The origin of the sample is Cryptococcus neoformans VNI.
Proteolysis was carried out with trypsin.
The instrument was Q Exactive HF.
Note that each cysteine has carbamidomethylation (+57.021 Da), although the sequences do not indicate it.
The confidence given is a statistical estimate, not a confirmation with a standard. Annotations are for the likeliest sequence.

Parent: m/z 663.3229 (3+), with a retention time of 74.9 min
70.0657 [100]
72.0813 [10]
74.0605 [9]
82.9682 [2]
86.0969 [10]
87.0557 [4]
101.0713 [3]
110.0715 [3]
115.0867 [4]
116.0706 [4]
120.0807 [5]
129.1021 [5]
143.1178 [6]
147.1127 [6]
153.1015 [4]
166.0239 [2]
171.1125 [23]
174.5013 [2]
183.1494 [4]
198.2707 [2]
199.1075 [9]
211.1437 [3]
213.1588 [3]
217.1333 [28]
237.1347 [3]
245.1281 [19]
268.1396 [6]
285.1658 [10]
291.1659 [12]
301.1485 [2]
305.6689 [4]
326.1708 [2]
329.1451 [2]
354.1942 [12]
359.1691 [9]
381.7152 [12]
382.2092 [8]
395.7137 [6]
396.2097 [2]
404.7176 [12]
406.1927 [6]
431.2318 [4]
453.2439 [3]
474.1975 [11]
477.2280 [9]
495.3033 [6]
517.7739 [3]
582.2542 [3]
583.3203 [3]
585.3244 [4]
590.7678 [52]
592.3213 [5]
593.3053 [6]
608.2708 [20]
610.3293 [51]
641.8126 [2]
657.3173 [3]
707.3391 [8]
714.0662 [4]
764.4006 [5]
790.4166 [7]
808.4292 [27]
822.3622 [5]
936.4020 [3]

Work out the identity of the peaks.
147.1127 y1+ +K, 74.0605 y1++, 291.1659 y3+ +GS, 406.1927 y4+ +D, 477.2280 y5+ +A, 608.2708 y6+ +M, 707.3391 y7+ +V, 822.3622 y8+ +D, 936.4020 y9+ +N, 590.7678 y11++ +PF, 285.1658 b2+ +QR, 495.3033 b4+ +PL, 610.3293 b5+ +D, 305.6689 b5++, 354.1942 b6++ +P, 808.4292 b7+ +T, 404.7176 b7++, 453.2439 b8++ +P, 129.1021 y1-H2O+, 582.2542 y11-NH3++, 268.1396 b2-NH3+, 592.3213 b5-H2O+, 593.3053 b5-NH3+, 790.4166 b7-H2O+, 395.7137 b7-H2O++, 396.2097 b7-NH3++, 517.7739 b9-H2O++, 101.0713 a1+, 657.3173 p-H2O+++, 171.1125 int PT-CO, 183.1494 int PL-CO, 199.1075 int PT, 211.1437 int PL, 217.1333 int PF-CO, 245.1281 int PF, 326.1708 int PLD, 329.1451 int NDV, 359.1691 int PFN, 474.1975 int PFND, 70.0657 P immonium, 72.0813 V immonium, 86.0969 L/I immonium, 87.0557 N immonium, 120.0807 F immonium

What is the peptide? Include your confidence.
{"QRPLDPTPFNDVMADGSK": "confident, 99%"}